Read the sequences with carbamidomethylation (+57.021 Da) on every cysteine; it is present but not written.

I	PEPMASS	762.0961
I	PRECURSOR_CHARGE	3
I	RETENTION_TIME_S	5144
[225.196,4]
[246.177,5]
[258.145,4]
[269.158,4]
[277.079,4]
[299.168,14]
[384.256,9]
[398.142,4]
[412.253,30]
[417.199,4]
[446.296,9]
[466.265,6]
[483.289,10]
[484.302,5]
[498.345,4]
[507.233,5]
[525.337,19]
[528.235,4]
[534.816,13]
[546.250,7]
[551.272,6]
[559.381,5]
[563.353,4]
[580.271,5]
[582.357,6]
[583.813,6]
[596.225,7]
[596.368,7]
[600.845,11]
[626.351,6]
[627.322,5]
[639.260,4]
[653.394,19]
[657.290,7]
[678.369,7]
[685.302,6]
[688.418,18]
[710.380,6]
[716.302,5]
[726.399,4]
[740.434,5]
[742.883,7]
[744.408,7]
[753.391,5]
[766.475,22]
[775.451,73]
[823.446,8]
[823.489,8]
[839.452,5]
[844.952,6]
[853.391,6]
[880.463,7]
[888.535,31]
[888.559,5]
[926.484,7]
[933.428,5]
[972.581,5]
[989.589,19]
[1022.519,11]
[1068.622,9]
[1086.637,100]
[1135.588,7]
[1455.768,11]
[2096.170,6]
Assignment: AVQLLQLGSSSNPTISELSIVK - 99%
PTMs: none
Intensity explained: 64%
Backbone bonds with an ion: 15 of 21
Neutral mass: 2283.266 Da
Labelled peaks:
| m/z | ion |
|---|---|
| 246.177 | y2 |
| 446.296 | y4 |
| 559.381 | y5 |
| 688.418 | y6 |
| 775.451 | y7 |
| 888.535 | y8 |
| 989.589 | y9 |
| 1086.637 | y10 |
| 600.845 | y11^2 |
| 880.463 | y17^2 |
| 299.168 | b3 |
| 412.253 | b4 |
| 525.337 | b5 |
| 653.394 | b6 |
| 766.475 | b7 |
| 823.489 | b8 |
| 1068.622 | y10-H2O |
| 534.816 | y10-H2O^2 |
| 2096.170 | y20-H2O |
| 384.256 | a4 |
| 258.145 | internal LGS |
| 483.289 | internal QLLQ |

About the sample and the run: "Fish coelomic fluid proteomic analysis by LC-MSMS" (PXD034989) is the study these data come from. Proteolysis: trypsin. The mass spectrometer was timsTOF Pro.